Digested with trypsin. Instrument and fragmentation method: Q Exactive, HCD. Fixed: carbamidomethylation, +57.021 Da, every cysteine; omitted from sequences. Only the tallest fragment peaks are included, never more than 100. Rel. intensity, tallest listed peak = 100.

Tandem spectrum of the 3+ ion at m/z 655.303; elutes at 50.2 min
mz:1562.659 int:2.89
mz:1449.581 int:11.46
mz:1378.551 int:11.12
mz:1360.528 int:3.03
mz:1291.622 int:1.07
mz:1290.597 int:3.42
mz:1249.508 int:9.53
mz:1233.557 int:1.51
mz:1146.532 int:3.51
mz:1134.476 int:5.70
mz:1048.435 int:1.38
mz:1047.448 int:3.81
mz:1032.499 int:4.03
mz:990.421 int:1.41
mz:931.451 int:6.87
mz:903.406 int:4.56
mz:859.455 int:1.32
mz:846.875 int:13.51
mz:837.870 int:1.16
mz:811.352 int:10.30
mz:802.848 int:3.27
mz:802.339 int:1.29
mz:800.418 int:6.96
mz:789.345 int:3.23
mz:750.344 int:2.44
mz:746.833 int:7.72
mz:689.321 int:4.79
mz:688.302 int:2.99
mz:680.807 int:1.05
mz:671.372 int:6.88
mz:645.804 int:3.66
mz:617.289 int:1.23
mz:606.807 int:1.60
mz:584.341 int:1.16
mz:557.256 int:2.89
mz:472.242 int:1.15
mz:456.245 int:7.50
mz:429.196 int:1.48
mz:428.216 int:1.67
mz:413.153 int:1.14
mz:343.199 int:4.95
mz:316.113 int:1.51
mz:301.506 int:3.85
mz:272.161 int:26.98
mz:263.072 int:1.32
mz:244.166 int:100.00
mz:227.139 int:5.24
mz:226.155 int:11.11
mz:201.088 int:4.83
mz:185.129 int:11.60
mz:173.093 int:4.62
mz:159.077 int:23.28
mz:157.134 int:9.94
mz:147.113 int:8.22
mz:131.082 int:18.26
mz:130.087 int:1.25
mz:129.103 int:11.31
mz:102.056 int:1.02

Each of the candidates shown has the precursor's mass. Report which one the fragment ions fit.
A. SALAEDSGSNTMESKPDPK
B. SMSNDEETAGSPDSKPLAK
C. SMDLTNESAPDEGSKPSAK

Candidate A, SALAEDSGSNTMESKPDPK. Per candidate, the matched b and y ions number 21 for A, 1 for B and 2 for C.

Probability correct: 99%
Fragment ions:
mz,ion
102.06,Imm-E
129.10,y1-H2O+
130.09,y1-NH3+
131.08,a2+
147.11,y1+
157.13,int(AL-CO)
159.08,b2+
173.09,int(AE-CO)
185.13,int(AL)
201.09,int(AE)
226.16,y2-H2O+
227.14,y2-NH3+
244.17,y2+
272.16,b3+
316.11,int(AED)
343.20,b4+
428.22,int(SKPD)
429.20,int(LAED)
456.25,y4+
472.24,b5+
584.34,y5+
617.29,y11++
645.80,y12++
671.37,y6+
680.81,y13-NH3++
689.32,y13++
746.83,y14++
800.42,y7+
802.34,y15-H2O++
802.85,y15-NH3++
811.35,y15++
837.87,y16-H2O++
846.88,y16++
903.41,y17++
931.45,y8+
1032.50,y9+
1146.53,y10+
1290.60,y12+